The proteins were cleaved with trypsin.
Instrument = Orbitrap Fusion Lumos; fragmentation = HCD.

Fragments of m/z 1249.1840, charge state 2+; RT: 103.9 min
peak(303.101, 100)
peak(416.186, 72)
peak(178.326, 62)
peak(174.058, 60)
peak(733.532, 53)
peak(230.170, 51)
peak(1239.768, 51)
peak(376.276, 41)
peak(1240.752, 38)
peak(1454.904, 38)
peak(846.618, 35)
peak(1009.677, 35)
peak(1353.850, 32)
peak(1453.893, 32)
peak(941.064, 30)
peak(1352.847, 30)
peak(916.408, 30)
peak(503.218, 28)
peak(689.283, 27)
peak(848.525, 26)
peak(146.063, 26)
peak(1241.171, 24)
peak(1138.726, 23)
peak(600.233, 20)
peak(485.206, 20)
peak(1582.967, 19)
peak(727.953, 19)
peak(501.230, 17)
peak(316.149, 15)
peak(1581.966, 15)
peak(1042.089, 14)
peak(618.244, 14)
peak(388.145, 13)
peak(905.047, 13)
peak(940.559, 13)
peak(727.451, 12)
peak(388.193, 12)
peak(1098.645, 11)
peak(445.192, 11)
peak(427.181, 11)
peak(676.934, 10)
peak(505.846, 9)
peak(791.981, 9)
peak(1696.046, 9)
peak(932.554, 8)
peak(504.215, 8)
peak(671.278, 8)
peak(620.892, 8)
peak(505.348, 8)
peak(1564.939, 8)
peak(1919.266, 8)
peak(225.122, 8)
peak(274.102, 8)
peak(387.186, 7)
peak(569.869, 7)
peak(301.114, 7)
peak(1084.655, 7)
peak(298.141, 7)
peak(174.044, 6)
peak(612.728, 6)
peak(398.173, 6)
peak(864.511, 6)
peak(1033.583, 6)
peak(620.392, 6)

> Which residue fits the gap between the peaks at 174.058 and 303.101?
Here the gap is 129.043, a match for glutamate (E) with its residue mass of 129.043.

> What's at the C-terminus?
Lysine (K).

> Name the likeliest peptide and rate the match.
(+42.01)-MELSDANLQTLTEYLK(+229.16)K(+229.16) (very strong)

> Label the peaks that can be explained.
b2 = 303.101 | b3 = 416.186 | b1 = 174.058 | y2 = 733.532 | tag ion = 230.170 | y6 = 1239.768 | y1 = 376.276 | y8 iso1 = 1454.904 | y3 = 846.618 | y4 = 1009.677 | y7 iso1 = 1353.850 | y8 = 1453.893 | y7 = 1352.847 | b8 = 916.408 | b4 = 503.218 | b6 = 689.283 | a1 = 146.063 | y5 = 1138.726 | b5-H2O = 600.233 | b4-H2O = 485.206 | y9 iso1 = 1582.967 | y8++ iso1 = 727.953 | int(LSD) = 316.149 | y9 = 1581.966 | b5 = 618.244 | int(SDAN) = 388.145 | y11++ = 905.047 | y12++ = 940.559 | y8++ = 727.451 | a3 = 388.193 | int(ELSD) = 445.192 | b6-H2O = 671.278 | y9-NH3 = 1564.939 | int(SDA) = 274.102 | int(LSDA) = 387.186 | int(DAN) = 301.114 | int(LSD-H2O) = 298.141 | b3-H2O = 398.173

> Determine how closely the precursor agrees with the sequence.
Calculation gives m/z 1249.1848, hence an error of -0.7 ppm.

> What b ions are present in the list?
b1, b2, b3, b4, b5, b6 and b8.

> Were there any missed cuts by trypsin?
Yes, 1; the enzyme did not cut after K16.